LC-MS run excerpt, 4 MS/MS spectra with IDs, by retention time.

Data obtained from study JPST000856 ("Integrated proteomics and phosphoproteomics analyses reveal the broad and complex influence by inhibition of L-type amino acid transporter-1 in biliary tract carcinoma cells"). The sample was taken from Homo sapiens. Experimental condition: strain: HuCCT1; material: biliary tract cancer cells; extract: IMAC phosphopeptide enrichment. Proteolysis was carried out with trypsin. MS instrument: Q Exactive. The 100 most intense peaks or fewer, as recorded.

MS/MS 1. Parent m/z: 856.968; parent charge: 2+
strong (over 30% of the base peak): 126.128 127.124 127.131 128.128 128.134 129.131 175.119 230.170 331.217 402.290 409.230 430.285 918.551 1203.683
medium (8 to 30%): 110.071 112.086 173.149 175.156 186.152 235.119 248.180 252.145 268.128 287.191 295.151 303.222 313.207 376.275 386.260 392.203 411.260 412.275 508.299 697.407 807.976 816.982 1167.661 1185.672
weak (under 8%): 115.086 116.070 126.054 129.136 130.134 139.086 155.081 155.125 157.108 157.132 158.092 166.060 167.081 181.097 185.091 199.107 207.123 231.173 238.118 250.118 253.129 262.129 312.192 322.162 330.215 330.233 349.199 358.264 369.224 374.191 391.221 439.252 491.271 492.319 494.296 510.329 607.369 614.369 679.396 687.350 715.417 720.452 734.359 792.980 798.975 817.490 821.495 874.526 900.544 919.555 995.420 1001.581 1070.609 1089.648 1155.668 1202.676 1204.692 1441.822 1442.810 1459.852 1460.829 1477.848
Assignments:
ion	m/z
y_1+ +R	175.119
y_3+ +PH	409.230
y_4+ +V	508.299
y_5+ +V	607.369
y_6+ +L	720.452
y_7+ +T	821.495
y_8+ +P	918.551
b_1+ +(+229.16)-T	331.217
b_2+ +V	430.285
b_4+ +PS	614.369
y_1-H2O+	157.108
y_1-NH3+	158.092
y_2-NH3+	295.151
y_3-H2O+	391.221
y_3-NH3+	392.203
y_4-NH3+	491.271
y_8-H2O+	900.544
y_9-H3PO4+	1001.581
y_11-H3PO4+	1185.672
b_2-H2O+	412.275
b_5-H3PO4+	697.407
a_1+	303.222
a_2+	402.290
prec-H3PO4++	807.976
internal PS-H2O	167.081
internal PT-H2O	181.097
internal PS	185.091
internal PT	199.107
internal PH-CO	207.123
internal PH	235.119
internal PTL	312.192
internal PTLV	411.260
internal PTLVV	510.329
H immonium	110.071
R-NH3 immonium	112.086
tag ion	230.170
tag reporter	126.128
tag reporter	127.124
tag reporter	127.131
tag reporter	128.128
tag reporter	128.134
tag reporter	129.131
tag reporter	129.136
tag reporter	130.134
tag ion 13C	231.173
y_8+ 13C	919.555
Candidates:
1. (+229.16)-TVPST(+79.97)PTLVVPHR | near certain
Chemical formula: C71[13C]4H127N19[15N]O23P
Calculated monoisotopic mass: 1711.9225 Da
Share of listed intensity explained: 75%
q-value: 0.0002
Protein match: Nucleoprotein TPR (TPR, P12270)
Species: Homo sapiens

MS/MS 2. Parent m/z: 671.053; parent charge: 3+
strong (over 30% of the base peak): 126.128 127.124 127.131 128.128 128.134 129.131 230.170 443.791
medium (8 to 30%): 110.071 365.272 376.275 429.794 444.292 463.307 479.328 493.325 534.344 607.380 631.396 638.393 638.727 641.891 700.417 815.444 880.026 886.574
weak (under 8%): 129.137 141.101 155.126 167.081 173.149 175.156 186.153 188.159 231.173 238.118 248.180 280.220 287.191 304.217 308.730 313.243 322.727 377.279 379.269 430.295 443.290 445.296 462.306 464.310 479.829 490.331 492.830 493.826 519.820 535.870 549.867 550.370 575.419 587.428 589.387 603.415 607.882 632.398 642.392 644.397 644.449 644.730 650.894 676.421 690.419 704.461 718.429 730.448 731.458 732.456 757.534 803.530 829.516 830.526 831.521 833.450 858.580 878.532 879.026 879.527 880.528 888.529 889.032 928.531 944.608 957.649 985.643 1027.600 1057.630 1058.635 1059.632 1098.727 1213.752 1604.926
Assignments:
ion	m/z
y_1+ +K(+229.16)	376.275
y_2+ +S	463.307
y_3+ +A	534.344
y_4+ +P	631.396
b_1+ +(+229.16)-G	287.191
b_2+ +K(+229.16)	644.449
b_2++	322.727
b_3+ +I	757.534
b_3++	379.269
b_4+ +E	886.574
b_4++	443.791
b_5+ +V	985.643
b_5++	493.325
b_6+ +L	1098.727
b_6++	549.867
b_7+ +D	1213.752
b_7++	607.380
y_2-H2O+	445.296
y_5-H3PO4+	700.417
y_6-H3PO4+	815.444
y_7-H3PO4+	928.531
y_8-H3PO4+	1027.600
b_8-H3PO4++	641.891
b_9-H3PO4++	690.419
a_4+	858.580
a_5+	957.649
prec-H3PO4+++	638.393
tag ion	230.170
tag reporter	126.128
tag reporter	127.124
tag reporter	127.131
tag reporter	128.128
tag reporter	128.134
tag reporter	129.131
tag reporter	129.137
tag ion 13C	231.173
y_1+ 13C	377.279
b_4++ 13C	444.292
y_2+ 13C	464.310
b_5++ 13C	493.826
b_6++ 13C	550.370
b_7++ 13C	607.882
y_4+ 13C	632.398
prec-H3PO4+++ 13C	638.727
b_8-H3PO4++ 13C	642.392
Candidates:
1. (+229.16)-GK(+229.16)IEVLDS(+79.97)PASK(+229.16) | near certain
Chemical formula: C78[13C]12H155N17[15N]3O28P
Calculated monoisotopic mass: 2010.1371 Da
Share of listed intensity explained: 77%
Protein match: NOP protein chaperone 1 (NOPCHAP1, Q8N5I9)
Species: Homo sapiens

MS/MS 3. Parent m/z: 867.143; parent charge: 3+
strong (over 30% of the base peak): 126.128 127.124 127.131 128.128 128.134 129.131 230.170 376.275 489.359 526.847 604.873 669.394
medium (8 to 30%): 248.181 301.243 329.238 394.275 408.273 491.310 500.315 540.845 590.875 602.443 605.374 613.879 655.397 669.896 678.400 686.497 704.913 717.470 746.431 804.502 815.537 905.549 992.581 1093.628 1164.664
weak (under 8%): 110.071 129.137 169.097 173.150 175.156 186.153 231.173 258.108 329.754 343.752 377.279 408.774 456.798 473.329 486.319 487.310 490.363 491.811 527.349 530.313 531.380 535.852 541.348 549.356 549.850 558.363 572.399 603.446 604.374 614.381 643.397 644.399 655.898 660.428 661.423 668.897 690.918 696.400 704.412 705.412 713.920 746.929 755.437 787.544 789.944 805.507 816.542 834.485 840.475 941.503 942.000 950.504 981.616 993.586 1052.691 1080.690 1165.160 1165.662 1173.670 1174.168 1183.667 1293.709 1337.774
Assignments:
ion	m/z
y_1+ +K(+229.16)	376.275
y_2+ +L	489.359
y_3+ +I	602.443
y_4+ +D	717.470
y_5+ +S	804.502
y_6+ +T	905.549
y_7+ +S	992.581
y_8+ +T	1093.628
y_9+ +A	1164.664
y_10+ +E	1293.709
b_1+ +(+229.16)-V	329.238
b_2+ +K(+229.16)	686.497
b_2++	343.752
b_3+ +E	815.537
b_3++	408.273
b_4++ +P	456.798
b_5-H3PO4+	981.616
b_5-H3PO4++	491.310
b_6-H3PO4+	1080.690
b_6-H3PO4++	540.845
b_7-H3PO4++	604.873
b_8-H3PO4+	1337.774
b_8-H3PO4++	669.394
b_9-H3PO4++	704.913
b_10-H3PO4++	755.437
b_14-H3PO4++	950.504
a_1+	301.243
a_3+	787.544
prec-H3PO4+++	834.485
internal QE	258.108
internal K(+229.16)E	487.310
tag ion	230.170
tag reporter	126.128
tag reporter	127.124
tag reporter	127.131
tag reporter	128.128
tag reporter	128.134
tag reporter	129.131
tag reporter	129.137
tag ion 13C	231.173
y_1+ 13C	377.279
b_3++ 13C	408.774
y_2+ 13C	490.363
b_5-H3PO4++ 13C	491.811
b_6-H3PO4++ 13C	541.348
y_3+ 13C	603.446
b_7-H3PO4++ 13C	605.374
b_8-H3PO4++ 13C	669.896
b_9-H3PO4++ 13C	705.412
y_5+ 13C	805.507
b_3+ 13C	816.542
y_7+ 13C	993.586
y_9+ 13C	1165.662
Candidates:
1. (+229.16)-VK(+229.16)EPS(+79.97)VQEATSTSDILK(+229.16) | near certain
Chemical formula: C102[13C]12H195N23[15N]3O39P
Calculated monoisotopic mass: 2598.4126 Da
Share of listed intensity explained: 79%
Protein match: Serine/arginine repetitive matrix protein 1 (SRRM1, Q8IYB3)
Species: Homo sapiens

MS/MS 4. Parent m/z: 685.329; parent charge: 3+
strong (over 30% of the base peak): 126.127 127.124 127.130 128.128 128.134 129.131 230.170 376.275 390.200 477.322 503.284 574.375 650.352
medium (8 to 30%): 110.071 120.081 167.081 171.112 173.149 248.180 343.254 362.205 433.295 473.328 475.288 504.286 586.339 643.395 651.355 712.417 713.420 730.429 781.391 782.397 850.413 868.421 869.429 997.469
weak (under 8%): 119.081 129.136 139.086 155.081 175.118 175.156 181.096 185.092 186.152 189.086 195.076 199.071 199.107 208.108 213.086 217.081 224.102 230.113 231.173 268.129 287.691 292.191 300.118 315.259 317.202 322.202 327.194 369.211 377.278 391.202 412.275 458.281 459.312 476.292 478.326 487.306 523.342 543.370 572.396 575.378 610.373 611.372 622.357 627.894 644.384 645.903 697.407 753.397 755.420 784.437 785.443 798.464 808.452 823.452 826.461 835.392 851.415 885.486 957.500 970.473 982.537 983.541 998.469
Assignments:
ion	m/z
y_1+ +K(+229.16)	376.275
y_2+ +T	477.322
y_3+ +P	574.375
y_3++	287.691
b_1+ +(+229.16)-C(+57.02)	390.200
b_2+ +I	503.284
b_3+ +F	650.352
b_4+ +M	781.391
b_5+ +S	868.421
b_6+ +E	997.469
y_2-H2O+	459.312
y_4-H3PO4+	643.395
y_4-H3PO4++	322.202
y_5-H3PO4+	730.429
b_5-H2O+	850.413
a_1+	362.205
a_2+	475.288
a_3+	622.357
a_4+	753.397
internal PT-CO	171.112
internal PT-H2O	181.096
internal SE-CO	189.086
internal SE-H2O	199.071
internal PT	199.107
internal SE	217.081
internal TQ	230.113
F immonium	120.081
tag ion	230.170
tag reporter	126.127
tag reporter	127.124
tag reporter	127.130
tag reporter	128.128
tag reporter	128.134
tag reporter	129.131
tag reporter	129.136
tag ion 13C	231.173
y_1+ 13C	377.278
b_1+ 13C	391.202
a_2+ 13C	476.292
y_2+ 13C	478.326
b_2+ 13C	504.286
y_3+ 13C	575.378
b_3+ 13C	651.355
b_4+ 13C	782.397
b_5-H2O+ 13C	851.415
b_5+ 13C	869.429
b_6+ 13C	998.469
Candidates:
1. (+229.16)-C(+57.02)IFMSETQSS(+79.97)PTK(+229.16) | very likely
Chemical formula: C79[13C]8H143N18[15N]2O30PS2
Calculated monoisotopic mass: 2052.9667 Da
Share of listed intensity explained: 76%
Protein match: E3 SUMO-protein ligase PIAS2 (PIAS2, O75928)
Species: Homo sapiens